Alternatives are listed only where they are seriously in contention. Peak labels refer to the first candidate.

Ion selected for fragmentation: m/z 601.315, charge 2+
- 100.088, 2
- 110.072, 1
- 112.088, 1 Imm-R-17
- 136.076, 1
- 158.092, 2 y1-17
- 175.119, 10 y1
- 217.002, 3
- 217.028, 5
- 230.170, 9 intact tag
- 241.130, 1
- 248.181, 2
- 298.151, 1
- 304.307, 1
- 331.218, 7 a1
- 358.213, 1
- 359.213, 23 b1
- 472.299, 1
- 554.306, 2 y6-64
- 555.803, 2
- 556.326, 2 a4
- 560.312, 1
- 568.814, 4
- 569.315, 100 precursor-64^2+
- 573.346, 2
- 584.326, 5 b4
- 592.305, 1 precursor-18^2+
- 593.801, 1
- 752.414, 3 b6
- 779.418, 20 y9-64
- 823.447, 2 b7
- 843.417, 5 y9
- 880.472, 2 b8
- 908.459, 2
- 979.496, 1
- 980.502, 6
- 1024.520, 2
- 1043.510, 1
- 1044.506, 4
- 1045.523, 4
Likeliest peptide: (tmt)-EPGAPAAGM(ox)R, 0.99
Modified residues: a TMT 6/10/11-plex tag on the N-terminus and oxidation on M9
Formula: C47[13C]4H85N14[15N]O16S
Monoisotopic mass: 1200.6124 Da
Cleavages seen: 6 of 9
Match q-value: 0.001
Protein: Carboxypeptidase E (Cpe, P15087)
Organism: Rattus norvegicus
Observed mass: 1200.615 Da
Termini: one end was not made by the enzyme

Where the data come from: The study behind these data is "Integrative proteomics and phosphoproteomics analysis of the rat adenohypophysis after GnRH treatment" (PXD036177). The biological source of the sample is Rattus norvegicus. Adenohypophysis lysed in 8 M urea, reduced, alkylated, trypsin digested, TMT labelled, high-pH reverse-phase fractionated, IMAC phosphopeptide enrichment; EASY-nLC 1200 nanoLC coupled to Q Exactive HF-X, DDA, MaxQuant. The sample: material: adenohypophysis; multiplexed conditions: negative control and GnRH (gonadorelin) treated. enzyme=trypsin. Tandem mass spectra were obtained by HCD.